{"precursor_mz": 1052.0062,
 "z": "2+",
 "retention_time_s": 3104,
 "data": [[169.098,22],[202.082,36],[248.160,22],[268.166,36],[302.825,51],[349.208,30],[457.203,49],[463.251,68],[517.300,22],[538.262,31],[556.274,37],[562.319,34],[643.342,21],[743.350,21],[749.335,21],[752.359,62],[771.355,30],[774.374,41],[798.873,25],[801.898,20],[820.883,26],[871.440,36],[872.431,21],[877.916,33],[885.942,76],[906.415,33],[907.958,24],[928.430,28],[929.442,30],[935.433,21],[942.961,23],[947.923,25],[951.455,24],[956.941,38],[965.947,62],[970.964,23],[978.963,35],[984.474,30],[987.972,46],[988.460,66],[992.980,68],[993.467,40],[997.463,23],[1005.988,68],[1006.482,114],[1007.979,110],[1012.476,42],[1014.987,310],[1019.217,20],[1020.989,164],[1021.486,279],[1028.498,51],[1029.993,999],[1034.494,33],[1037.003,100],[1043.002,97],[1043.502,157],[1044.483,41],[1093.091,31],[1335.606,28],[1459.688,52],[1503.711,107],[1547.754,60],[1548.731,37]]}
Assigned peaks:
* 248.160 = y2 +TK
* 349.208 = y3 +T
* 463.251 = y4 +N
* 562.319 = y5 +V
* 1547.754 = y15
* 774.374 = y15^2
* 907.958 = y18^2 +PAV
* 202.082 = b2 +NS
* 457.203 = b5 +SPA
* 556.274 = b6 +V
* 942.961 = y19-NH3^2
* 538.262 = b6-H2O
* 1043.002 = prec-H2O^2
* 1043.502 = prec-NH3^2
Sequence: NSSPAVPAPTPEGVQAVNTTK plus a calcium ion in place of two protons (+37.947 Da), site not determined (confidence 40%)

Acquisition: Sample origin: Mus musculus. Sample details: strain: NRAS-mutated mouse melanoma cells; material: cultured melanoma cells; medium: HAM F-12 with 10% fetal bovine serum; extract: anti-ARAF immunoprecipitation, on-bead tryptic digest. The digesting enzyme was trypsin. Mass spectrometer: Q Exactive HF-X. Fragmentation method: HCD.